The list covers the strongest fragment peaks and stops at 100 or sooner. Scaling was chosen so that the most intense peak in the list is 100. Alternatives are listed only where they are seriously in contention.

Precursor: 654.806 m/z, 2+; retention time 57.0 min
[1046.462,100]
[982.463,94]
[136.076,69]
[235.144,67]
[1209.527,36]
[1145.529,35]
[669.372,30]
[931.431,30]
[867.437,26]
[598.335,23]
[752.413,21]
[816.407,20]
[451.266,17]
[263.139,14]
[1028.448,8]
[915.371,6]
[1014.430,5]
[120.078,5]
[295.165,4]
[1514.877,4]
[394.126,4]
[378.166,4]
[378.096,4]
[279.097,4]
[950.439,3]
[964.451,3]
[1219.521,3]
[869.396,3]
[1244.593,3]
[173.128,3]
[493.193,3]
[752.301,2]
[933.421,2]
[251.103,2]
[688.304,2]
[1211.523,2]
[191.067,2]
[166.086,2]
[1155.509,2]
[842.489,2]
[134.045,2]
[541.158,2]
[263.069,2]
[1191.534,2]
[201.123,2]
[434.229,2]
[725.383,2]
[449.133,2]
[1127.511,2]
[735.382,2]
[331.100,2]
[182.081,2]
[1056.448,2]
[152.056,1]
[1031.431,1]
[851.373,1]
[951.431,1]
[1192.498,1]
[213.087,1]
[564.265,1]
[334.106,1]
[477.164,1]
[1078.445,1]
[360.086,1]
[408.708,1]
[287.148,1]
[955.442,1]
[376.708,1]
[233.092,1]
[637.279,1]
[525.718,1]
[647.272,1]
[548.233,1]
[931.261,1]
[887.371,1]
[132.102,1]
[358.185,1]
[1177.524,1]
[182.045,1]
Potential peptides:
1. VYDDM(ox)AFRYL [high]
PTMs: oxidation on M5 | Theoretical neutral mass: 1307.5856 Da | Backbone bonds with an ion: 9 of 9 | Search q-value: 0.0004 | Protein match: Putative lipid scramblase CLPTM1 (CLPTM1, O96005) | Residues whose order the peaks leave open: none
Fragment ions: 132.10 y1; 136.08 immonium Y; 235.14 a2; 251.10 internal YD-CO; 263.07 internal DM(ox); 263.14 b2; 279.10 internal YD; 295.17 y2; 334.11 internal DM(ox)A; 376.71 y6-CH4SO++; 378.10 internal DDM(ox); 378.17 b3; 394.13 internal YDD; 408.71 y6++; 449.13 internal DDM(ox)A; 451.27 y3; 493.19 b4; 541.16 internal YDDM(ox); 598.34 y4; 647.27 b6-CH4SO; 669.37 y5; 752.41 y6-CH4SO; 816.41 y6; 867.44 y7-CH4SO; 931.43 y7; 950.44 b8-CH4SO; 982.46 y8-CH4SO; 1014.43 b8; 1028.45 y8-H2O; 1046.46 y8; 1145.53 y9-CH4SO; 1192.50 y9-NH3; 1209.53 y9

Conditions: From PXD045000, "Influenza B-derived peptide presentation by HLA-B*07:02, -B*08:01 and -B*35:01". The sample analysed here came from Homo sapiens. Sample conditions: strain: C1R.B*35:01; material: B-lymphoblastoid cells; genotype: transfected with HLA-B*35:01; treatment: uninfected; extract: HLA class I peptides immunopurified with W6/32 antibody; fraction: pool 2. Note that the peptides were measured with no protease digestion. The instrument used was Q Exactive.